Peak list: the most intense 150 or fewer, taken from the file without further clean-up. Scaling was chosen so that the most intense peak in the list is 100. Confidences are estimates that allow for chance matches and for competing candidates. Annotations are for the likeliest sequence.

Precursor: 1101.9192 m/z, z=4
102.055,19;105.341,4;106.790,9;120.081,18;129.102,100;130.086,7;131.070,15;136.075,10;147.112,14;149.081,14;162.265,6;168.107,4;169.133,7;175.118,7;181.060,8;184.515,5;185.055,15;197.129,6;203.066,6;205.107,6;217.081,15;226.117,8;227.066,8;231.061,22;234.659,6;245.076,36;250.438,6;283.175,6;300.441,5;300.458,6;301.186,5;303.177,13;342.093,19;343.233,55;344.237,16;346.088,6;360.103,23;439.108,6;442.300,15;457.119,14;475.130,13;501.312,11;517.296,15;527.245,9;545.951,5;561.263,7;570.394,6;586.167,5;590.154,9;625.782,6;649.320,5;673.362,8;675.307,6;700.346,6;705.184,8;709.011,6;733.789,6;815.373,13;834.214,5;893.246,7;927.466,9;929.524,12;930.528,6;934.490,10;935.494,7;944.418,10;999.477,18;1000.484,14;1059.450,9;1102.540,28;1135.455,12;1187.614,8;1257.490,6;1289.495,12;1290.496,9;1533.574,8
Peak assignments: 147.11 (y1 +K) | 343.23 (y3 +PV) | 442.30 (y4 +V) | 570.39 (y5 +K) | 929.52 (y8 +TEE) | 1187.61 (y10 +EE) | 700.35 (b6) | 815.37 (b7 +D) | 944.42 (b8 +E) | 1059.45 (b9 +D) | 1289.50 (b11 +DD) | 1533.57 (b13 +ED) | 129.10 (y1-H2O) | 130.09 (y1-NH3) | 342.09 (int(DED-H2O)) | 346.09 (int(DDD)) | 360.10 (int(DED)) | 475.13 (int(DEDD)) | 102.06 (imm E) | 120.08 (imm F) | 344.24 (y3 isotope) | 930.53 (y8 isotope) | 1290.50 (b11 isotope)
Best candidate: VKLDEDDEDDDEDDEDDEDDDDDDFDEEETEEKVPVK (90%)
Modifications: none
Molecular formula: C175H254N40O93
Theoretical neutral mass: 4403.6376 Da
Explained intensity: 45%
Backbone bonds with an ion: 12 of 36
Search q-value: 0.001
Precursor neutral mass: 4403.648 Da
Stretches of unproven order: V1-D6, E12-D13, D14-E27, T30-E32, P35-V36

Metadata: Organism: Mus musculus. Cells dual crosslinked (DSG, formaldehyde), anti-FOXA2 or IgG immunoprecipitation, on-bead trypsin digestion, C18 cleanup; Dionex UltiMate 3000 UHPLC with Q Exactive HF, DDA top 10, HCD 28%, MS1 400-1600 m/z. Conditions of this sample: strain: Fh1-/- clone 1 cell line; material: cells; genotype: Fh1 knockout; treatment: normal IgG pull-down; time: 48 hours culture; extract: RIME immunoprecipitation, on-bead tryptic digest. Digestion of the proteins employed trypsin. The fragmentation method was HCD, and the measurements were made on Q Exactive HF.